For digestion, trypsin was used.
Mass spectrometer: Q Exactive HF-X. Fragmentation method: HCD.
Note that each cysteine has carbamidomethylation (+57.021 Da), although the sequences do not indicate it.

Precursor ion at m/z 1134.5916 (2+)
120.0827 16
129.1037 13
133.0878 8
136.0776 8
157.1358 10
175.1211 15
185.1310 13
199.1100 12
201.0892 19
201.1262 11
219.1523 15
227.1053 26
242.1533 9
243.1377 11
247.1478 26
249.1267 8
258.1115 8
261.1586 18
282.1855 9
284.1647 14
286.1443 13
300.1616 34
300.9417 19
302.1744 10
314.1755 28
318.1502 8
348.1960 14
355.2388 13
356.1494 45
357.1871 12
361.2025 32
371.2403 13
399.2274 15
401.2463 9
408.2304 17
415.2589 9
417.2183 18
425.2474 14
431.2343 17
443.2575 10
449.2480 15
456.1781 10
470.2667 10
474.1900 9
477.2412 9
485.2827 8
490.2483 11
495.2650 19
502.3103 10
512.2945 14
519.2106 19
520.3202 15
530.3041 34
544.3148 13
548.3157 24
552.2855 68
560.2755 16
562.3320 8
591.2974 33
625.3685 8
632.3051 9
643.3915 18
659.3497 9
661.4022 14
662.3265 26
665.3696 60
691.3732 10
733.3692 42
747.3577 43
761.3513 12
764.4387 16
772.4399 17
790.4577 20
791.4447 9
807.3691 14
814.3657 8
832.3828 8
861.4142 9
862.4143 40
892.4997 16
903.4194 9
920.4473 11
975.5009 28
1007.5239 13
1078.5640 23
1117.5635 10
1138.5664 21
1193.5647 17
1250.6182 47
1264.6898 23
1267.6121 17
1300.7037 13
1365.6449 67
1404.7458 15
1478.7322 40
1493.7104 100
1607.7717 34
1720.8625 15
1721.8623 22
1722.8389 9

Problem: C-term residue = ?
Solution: K (lysine).

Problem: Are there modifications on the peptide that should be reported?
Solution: None to report.

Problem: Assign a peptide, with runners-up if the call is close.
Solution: VFTSLLEIDGDADQVLGSFNK (confidence 99%)

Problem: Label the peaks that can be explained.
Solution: immonium F = 120.08, y_1-H2O+ = 129.10, a_2+ = 219.15, b_2+ = 247.15, y_2+ = 261.16, internal TSL-H2O = 284.16, internal IDG = 286.14, internal TSL = 302.17, b_3+ = 348.20, y_3+ = 408.23, internal TSLL = 415.26, b_4-H2O+ = 417.22, internal SLLE = 443.26, internal FTSL = 449.25, y_4+ = 495.27, a_5+ = 520.32, b_5-H2O+ = 530.30, b_5+ = 548.32, y_5+ = 552.29, b_6-H2O+ = 643.39, b_6+ = 661.40, y_6+ = 665.37, y_7+ = 764.44, b_7-H2O+ = 772.44, y_8+ = 892.50, y_9+ = 1007.52, y_10+ = 1078.56, y_12+ = 1250.62, y_13+ = 1365.64, y_14+ = 1478.73, y_15+ = 1607.77, y_16+ = 1720.86, y_16+ M+1 = 1721.86

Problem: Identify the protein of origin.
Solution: DUF871 domain-containing protein (RAK27_05845, A0AAW9JRN1, Carnobacterium maltaromaticum), residues 33 to 53.